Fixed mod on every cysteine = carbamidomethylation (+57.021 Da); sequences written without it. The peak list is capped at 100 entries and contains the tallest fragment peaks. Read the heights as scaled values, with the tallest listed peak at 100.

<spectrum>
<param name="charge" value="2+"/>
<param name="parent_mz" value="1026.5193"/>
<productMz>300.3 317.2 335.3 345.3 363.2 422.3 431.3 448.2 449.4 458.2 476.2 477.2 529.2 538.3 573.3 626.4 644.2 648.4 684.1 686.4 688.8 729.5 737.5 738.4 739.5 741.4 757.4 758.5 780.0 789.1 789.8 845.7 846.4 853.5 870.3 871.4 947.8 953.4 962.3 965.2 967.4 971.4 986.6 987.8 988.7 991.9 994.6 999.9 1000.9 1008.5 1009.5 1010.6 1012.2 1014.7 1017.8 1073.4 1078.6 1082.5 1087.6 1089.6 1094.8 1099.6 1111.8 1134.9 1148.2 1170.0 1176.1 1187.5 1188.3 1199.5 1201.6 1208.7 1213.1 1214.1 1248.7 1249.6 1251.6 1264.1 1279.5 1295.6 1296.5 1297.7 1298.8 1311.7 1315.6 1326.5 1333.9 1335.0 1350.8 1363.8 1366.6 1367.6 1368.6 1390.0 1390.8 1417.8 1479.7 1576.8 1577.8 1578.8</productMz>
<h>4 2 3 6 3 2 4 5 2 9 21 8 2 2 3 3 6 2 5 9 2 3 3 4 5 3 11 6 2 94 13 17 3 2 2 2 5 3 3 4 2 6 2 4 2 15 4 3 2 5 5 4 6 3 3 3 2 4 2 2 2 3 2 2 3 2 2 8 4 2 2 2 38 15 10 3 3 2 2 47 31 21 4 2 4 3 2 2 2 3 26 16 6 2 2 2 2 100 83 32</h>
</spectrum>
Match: SAGFIPIAPVQTESYSQEK
Confidence: 99%
Mods: none
Molecular formula: C92H142N22O31
Matched intensity: 59%
Bond coverage: 8 of 18
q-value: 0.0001
Precursor neutral mass: 2051.024 Da
Stretches of unproven order: S1-F4, P9-Q11, S14-K19
Annotation: {"1576.8": "y14", "789.1": "y14++", "1577.8": "y14 13C", "1295.6": "y11", "1296.5": "y11 13C", "1366.6": "y12", "476.2": "b5", "845.7": "y15++", "1367.6": "y12 13C", "757.4": "b8", "458.2": "b5-H2O", "686.4": "b7", "477.2": "b5 13C", "758.5": "b8 13C", "971.4": "y8", "448.2": "a5", "1082.5": "y9-NH3", "363.2": "b4", "573.3": "b6", "741.4": "y6", "870.3": "y7", "1311.7": "b13", "1479.7": "y13"}

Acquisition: Sample from Magallana gigas. Experimental condition: material: gill mitochondria; extract: phosphoprotein-enriched mitochondrial proteins. Enzyme used for proteolysis: trypsin. Low-resolution MS/MS; allow 0.5 m/z on fragment masses.